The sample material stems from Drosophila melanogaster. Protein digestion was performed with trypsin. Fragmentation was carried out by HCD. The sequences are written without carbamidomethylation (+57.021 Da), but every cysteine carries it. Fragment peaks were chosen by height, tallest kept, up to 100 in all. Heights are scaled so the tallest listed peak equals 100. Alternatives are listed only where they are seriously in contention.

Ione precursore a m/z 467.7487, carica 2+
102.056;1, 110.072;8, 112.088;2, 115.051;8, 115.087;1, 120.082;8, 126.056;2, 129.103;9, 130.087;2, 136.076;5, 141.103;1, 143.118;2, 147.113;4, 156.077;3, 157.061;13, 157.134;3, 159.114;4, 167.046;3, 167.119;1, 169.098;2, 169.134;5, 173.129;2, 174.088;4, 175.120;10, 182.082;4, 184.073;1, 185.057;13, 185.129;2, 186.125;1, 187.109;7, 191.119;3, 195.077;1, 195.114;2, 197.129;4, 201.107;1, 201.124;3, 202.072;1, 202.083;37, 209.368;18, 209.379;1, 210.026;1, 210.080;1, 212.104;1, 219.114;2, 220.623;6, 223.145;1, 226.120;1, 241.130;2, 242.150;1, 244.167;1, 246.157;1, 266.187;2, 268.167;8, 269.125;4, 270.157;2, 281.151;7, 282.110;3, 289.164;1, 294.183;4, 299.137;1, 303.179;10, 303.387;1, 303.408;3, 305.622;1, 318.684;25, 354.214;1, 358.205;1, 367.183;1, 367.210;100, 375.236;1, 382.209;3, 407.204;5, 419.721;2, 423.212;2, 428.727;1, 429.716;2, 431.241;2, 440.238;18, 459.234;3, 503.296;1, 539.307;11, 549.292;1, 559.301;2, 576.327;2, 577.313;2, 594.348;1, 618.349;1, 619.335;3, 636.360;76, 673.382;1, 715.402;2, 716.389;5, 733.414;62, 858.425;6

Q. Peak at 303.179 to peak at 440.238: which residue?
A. Peak-to-peak difference 137.059; matches histidine (H), residue mass 137.059.

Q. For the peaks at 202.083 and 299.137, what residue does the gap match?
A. The residue matching the gap of 97.054 is proline (P), residue mass 97.053.

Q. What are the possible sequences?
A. SNPPVHGAR, probability 0.99

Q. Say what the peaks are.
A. 110.07: imm H, 112.09: imm R-NH3, 167.12: PP-CO internal, 169.13: PV-CO internal, 174.09: a(2), 175.12: y(1), 184.07: b(2)-H2O, 185.06: b(2)-NH3, 195.11: PP internal, 197.13: PV internal, 202.08: b(2), 212.10: NP internal, 220.62: y(4) 2+, 246.16: y(2), 270.16: y(5) 2+, 282.11: b(3)-NH3, 294.18: PPV internal, 299.14: b(3), 303.18: y(3), 318.68: y(6) 2+, 367.21: y(7) 2+, 423.21: y(4)-NH3, 431.24: PPVH internal, 440.24: y(4), 459.23: precursor-NH3 2+, 539.31: y(5), 559.30: PPVHGA internal, 619.34: y(6)-NH3, 636.36: y(6), 716.39: y(7)-NH3, 733.41: y(7)

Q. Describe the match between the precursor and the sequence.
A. Computed m/z 467.7463, giving +5.1 ppm error.

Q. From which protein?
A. Aspartate aminotransferase (Got2-RA, H5V866), residues 319 to 327; it is shared, with other genes numbering 1.

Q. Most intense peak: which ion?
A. Assignment for m/z 367.210: y(7) 2+, i.e. the last 7 residues (PPVHGAR), charge 2+.

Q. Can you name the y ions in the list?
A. y1, y2, y3, y4, y5, y6 and y7.